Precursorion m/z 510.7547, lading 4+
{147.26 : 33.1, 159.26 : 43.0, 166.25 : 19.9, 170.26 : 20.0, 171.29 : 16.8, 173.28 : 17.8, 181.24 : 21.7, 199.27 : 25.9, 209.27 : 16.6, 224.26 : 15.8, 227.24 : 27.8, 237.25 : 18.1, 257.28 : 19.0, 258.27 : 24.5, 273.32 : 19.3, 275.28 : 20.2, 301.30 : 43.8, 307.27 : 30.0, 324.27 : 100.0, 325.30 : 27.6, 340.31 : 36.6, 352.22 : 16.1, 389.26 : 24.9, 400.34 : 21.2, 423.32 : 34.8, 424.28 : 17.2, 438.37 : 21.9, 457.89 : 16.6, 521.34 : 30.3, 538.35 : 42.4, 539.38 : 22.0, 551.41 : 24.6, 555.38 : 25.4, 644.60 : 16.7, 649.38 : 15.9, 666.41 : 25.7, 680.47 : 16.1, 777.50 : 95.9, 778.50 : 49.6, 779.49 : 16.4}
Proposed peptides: {"WHVDQPTVYHPELYQK": "99%"}
Modified residues: none
Error: -0.2 ppm
Organism: Apis mellifera
Peptide ends: one end was not made by the enzyme
Stretches of unproven order: W1-H2, P6-Y9
Marked peaks: 147.26 = y1, 159.26 = immonium W, 257.28 = y2-H2O, 258.27 = y2-NH3, 275.28 = y2, 324.27 = b2, 389.26 = y6 2+, 423.32 = b3, 438.37 = y3, 457.89 = y7 2+, 538.35 = b4, 551.41 = y4, 649.38 = b5-NH3, 666.41 = b5, 680.47 = y5, 777.50 = y6, 778.50 = y6 isotope

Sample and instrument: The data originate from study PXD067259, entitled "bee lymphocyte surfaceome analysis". The sample derives from Apis mellifera. Sample conditions: material: hemocytes; extract: cell-surface tryptic shaving peptides. Digestion was done with trypsin. Note that the data were acquired on Orbitrap Exploris 240 with HCD fragmentation. Expect fragment mass errors of up to 0.5 m/z.